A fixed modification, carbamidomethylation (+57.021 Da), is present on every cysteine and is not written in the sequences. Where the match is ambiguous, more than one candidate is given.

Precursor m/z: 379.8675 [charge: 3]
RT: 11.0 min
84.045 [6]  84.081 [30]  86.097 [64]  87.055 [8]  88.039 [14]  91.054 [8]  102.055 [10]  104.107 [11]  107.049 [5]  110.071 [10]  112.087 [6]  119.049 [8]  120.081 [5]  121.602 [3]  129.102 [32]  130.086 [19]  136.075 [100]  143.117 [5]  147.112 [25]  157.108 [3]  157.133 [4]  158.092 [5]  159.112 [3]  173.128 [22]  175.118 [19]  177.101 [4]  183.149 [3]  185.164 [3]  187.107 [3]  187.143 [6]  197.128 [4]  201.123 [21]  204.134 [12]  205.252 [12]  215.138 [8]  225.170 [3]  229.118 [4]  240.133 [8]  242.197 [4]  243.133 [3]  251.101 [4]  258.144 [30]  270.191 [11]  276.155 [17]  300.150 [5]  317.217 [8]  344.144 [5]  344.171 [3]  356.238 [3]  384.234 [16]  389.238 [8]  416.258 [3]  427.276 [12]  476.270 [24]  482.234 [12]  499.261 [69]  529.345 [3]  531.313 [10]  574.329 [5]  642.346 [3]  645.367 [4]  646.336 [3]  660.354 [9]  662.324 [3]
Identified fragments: 147.112 is y1; 276.155 is y2; 389.238 is y3; 476.270 is y4; 270.191 is b2; 384.234 is b3; 499.261 is b4; 662.324 is b5; 129.102 is y1-18; 130.086 is y1-17; 258.144 is y2-18; 482.234 is b4-17; 242.197 is a2; 356.238 is a3; 173.128 is internal SI-28; 201.123 is internal SI; 215.138 is internal IE-28; 243.133 is internal IE; 251.101 is internal YS; 84.045 is imm. E-18; 84.081 is imm. K-17; 86.097 is imm. L/I; 87.055 is imm. N; 88.039 is imm. D; 102.055 is imm. E; 112.087 is imm. R-17; 136.075 is imm. Y
What it could be:
  RLNDYSIEK [99%]
PTMs: none; Monoisotopic mass: 1136.5826 Da; Precursor mass error: -1.7 ppm; Protein: Titin (Ttn, A2ASS6); Residues whose order the peaks leave open: R1-L2

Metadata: The sample is from Mus musculus. Experimental condition: genotype: wild type; treatment: anti-MCCA antibody pull-down. Digest: trypsin. Fragmentation: HCD; instrument: Q Exactive.